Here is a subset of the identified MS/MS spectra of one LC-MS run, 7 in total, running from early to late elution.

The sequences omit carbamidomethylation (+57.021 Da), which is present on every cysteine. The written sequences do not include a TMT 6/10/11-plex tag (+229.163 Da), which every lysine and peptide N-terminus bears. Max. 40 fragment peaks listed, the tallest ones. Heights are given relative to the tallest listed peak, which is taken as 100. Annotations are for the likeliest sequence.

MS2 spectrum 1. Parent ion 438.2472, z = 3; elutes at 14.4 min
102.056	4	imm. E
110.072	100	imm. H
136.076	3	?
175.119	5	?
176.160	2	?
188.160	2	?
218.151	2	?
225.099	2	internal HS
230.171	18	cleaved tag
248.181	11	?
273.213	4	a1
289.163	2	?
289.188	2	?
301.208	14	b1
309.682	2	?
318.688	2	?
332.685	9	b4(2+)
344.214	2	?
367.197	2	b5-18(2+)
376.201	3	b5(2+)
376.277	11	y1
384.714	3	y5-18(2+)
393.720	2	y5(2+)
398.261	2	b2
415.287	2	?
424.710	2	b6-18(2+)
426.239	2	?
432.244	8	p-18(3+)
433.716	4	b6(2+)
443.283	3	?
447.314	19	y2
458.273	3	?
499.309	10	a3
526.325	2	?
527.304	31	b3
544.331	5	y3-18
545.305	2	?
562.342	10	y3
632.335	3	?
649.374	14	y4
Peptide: APEHSDAK (firm)
Error: +0.7 ppm | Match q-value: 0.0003

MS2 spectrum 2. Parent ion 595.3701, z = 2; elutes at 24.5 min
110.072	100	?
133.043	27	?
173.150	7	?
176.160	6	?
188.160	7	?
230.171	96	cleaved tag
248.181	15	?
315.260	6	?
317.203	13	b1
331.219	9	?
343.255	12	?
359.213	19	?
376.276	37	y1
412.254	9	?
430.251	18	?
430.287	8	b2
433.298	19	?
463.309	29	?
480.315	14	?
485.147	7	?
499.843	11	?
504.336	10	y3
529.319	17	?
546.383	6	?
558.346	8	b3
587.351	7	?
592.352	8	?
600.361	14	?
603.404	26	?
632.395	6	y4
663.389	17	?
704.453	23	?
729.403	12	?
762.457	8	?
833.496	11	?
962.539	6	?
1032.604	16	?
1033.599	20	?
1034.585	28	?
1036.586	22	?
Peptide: SLQQGAK (good)
Error: +2.0 ppm | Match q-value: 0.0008

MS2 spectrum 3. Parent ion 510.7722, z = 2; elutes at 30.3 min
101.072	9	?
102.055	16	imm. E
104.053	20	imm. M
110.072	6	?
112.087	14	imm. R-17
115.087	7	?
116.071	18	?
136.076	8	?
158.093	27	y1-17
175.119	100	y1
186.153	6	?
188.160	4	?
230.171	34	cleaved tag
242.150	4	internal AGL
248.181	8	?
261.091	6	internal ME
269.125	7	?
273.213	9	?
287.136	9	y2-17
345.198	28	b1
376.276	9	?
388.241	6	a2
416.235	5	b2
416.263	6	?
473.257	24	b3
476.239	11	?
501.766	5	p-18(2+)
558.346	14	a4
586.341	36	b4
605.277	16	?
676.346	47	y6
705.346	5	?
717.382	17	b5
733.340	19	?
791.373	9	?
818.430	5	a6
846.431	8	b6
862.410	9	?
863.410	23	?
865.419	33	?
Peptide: DAGLMER (firm)
Error: +2.5 ppm | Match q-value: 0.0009

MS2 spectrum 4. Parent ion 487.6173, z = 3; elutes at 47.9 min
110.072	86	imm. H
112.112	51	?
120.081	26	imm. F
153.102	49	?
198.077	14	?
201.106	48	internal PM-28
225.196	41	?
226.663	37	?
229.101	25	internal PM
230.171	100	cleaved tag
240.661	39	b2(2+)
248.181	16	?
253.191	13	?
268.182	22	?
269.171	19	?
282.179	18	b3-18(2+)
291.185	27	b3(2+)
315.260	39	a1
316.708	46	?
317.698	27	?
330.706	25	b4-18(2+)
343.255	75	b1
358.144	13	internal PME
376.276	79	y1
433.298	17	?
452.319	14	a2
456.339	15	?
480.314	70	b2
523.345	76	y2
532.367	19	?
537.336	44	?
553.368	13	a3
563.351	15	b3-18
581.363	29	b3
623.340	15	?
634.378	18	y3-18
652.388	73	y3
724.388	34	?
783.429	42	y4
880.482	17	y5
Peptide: IHTPMEFK (firm)
Error: +2.6 ppm | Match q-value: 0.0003

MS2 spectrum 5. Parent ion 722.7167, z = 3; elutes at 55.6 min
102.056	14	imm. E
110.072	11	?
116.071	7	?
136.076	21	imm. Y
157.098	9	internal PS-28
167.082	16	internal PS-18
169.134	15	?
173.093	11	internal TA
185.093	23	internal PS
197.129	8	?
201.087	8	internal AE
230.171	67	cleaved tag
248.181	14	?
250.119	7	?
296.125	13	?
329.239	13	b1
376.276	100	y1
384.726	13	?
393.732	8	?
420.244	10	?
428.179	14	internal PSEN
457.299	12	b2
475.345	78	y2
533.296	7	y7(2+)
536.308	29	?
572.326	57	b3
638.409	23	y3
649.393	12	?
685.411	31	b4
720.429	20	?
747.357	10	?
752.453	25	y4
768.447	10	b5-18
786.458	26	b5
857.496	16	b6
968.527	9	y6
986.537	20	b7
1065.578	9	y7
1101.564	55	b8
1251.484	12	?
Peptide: VQDITAEDPSENYVK (firm)
Error: +1.2 ppm | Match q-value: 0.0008

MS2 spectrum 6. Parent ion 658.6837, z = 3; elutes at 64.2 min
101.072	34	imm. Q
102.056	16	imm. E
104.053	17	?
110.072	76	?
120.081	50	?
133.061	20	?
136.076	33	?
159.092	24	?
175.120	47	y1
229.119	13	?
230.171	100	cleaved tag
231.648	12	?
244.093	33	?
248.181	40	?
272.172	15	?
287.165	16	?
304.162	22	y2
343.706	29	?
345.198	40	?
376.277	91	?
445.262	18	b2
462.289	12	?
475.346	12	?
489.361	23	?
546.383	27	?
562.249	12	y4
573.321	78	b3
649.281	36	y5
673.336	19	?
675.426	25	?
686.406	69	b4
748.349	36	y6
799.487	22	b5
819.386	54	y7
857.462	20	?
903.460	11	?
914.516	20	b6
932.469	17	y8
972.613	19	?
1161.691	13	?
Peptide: SQQLIDQLAVSEEER (firm)
Error: +1.2 ppm | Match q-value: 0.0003

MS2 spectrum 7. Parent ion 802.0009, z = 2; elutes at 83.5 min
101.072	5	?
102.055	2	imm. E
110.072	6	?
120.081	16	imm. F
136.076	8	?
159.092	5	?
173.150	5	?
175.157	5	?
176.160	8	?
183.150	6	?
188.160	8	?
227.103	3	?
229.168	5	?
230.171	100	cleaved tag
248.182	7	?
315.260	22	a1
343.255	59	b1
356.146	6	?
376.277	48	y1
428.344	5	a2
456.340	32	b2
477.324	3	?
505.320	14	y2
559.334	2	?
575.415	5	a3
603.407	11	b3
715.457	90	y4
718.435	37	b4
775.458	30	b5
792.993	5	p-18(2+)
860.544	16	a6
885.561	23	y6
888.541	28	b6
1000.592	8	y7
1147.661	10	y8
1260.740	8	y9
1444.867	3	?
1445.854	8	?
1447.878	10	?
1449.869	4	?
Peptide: LLFDGIPLEK (firm)
Error: +4.6 ppm | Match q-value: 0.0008

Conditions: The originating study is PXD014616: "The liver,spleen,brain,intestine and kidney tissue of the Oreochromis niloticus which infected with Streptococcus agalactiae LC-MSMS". The biological material was derived from Oreochromis niloticus niloticus. Recorded for this sample: fraction: 5. Digestion enzyme: trypsin. Acquired on Q Exactive with HCD.